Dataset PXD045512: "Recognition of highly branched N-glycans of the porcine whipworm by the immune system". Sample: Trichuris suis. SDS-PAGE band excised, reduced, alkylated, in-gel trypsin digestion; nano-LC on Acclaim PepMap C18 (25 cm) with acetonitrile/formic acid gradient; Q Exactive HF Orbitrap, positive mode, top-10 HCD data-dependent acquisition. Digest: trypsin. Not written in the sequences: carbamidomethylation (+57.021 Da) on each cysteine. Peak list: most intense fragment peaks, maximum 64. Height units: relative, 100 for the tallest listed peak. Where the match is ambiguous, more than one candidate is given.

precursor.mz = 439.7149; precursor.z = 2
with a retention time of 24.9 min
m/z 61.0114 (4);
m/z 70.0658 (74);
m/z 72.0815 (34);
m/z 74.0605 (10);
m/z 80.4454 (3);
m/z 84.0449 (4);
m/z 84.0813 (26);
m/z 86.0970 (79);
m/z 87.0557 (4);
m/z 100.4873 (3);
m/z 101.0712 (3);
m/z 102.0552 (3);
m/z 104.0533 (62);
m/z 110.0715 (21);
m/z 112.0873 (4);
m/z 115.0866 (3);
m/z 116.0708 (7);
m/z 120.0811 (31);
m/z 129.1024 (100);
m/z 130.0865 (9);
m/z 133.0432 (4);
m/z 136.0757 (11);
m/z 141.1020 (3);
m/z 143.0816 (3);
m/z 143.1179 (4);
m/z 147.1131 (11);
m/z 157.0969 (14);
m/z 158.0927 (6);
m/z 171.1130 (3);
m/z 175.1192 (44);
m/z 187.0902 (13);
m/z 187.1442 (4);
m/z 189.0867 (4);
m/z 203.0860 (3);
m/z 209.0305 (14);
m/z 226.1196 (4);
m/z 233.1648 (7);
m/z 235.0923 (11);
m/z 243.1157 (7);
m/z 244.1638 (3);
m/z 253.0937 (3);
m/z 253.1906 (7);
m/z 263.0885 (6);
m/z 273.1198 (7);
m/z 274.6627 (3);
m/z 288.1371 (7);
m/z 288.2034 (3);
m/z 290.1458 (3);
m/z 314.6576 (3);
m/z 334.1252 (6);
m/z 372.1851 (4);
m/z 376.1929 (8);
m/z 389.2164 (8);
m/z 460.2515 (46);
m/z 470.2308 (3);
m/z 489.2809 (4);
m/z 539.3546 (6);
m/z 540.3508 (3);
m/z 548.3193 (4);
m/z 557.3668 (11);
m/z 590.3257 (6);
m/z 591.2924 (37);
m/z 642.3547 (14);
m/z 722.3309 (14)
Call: GVMMAVDR
How sure: near certain
Close rivals: none close
Elemental formula: C35H63N11O11S2
Intensity explained: 48%
Backbone bonds with an ion: 6 of 7
Observed mass: 877.415 Da
Order not fixed by the main ion series: G1-V2
Marked peaks: 129.1024 a2, 104.0533 imm. M, 460.2515 y4, 175.1192 y1, 591.2924 y5, 72.0815 imm. V, 157.0969 b2, 722.3309 y6, 235.0923 internal-MM-28, 389.2164 y3, 273.1198 y2-17, 288.1371 b3, 334.1252 internal-MMA, 263.0885 internal-MM, 158.0927 y1-17, 143.1179 internal-AV-28, 112.0873 imm. R-17, 372.1851 y3-17, 203.0860 internal-MA, 290.1458 y2, 171.1130 internal-AV